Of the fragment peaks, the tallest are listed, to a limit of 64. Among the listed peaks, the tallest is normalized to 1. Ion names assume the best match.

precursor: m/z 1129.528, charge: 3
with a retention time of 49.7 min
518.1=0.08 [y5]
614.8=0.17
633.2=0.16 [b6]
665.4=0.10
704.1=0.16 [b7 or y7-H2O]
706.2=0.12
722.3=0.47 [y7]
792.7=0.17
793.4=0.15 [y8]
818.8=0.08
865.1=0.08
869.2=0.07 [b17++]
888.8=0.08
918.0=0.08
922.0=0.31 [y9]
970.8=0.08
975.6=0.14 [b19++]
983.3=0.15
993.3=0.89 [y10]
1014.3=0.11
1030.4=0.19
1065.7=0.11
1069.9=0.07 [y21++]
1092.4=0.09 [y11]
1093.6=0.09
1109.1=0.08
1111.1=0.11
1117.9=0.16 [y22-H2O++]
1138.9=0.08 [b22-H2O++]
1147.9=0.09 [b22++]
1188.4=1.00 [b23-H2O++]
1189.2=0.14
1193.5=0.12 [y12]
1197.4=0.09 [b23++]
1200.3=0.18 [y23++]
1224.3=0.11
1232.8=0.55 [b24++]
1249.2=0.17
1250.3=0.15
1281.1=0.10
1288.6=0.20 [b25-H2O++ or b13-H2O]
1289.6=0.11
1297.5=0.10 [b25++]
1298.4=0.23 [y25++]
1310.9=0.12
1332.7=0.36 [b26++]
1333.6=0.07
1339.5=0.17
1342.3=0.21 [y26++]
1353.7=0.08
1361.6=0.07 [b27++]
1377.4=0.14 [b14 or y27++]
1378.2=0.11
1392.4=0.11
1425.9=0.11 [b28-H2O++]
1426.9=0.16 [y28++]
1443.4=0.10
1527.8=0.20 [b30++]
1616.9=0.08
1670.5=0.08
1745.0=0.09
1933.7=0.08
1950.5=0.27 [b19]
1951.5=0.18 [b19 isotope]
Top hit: SLGIYVASPVFDGADEDDVWGTVAEAGM(ox)ANDAK
Estimated probability: 99%
Alternative assignments: none found
Modified residues: oxidation on M28; Chemical formula: C147H220N36O54S; Matched intensity: 66%; Backbone bonds with an ion: 17 of 32; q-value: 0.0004; From protein: DNA-directed RNA polymerase subunit beta (rpoB, A0A2T5IJE2); Taxon: Trichococcus patagoniensis; Measured neutral mass: 3385.562 Da; Residues whose order the peaks leave open: S1-Y5, P9-V10, F11-D12, G13-D17, D18-V19, W20-G21, A29-N30, D31-K33

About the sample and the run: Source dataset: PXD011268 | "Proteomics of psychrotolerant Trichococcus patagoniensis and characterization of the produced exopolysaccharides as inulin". Sample: Trichococcus patagoniensis. Sample details: strain: DSM 18806T; material: cells; treatment: growth at 0 °C; extract: French press lysate, in-gel tryptic digest; fraction: gel slice b. Digestion of the proteins employed trypsin. Instrument used: LTQ Orbitrap. Fragmentation used: CID. Expect fragment mass errors of up to 0.5 m/z.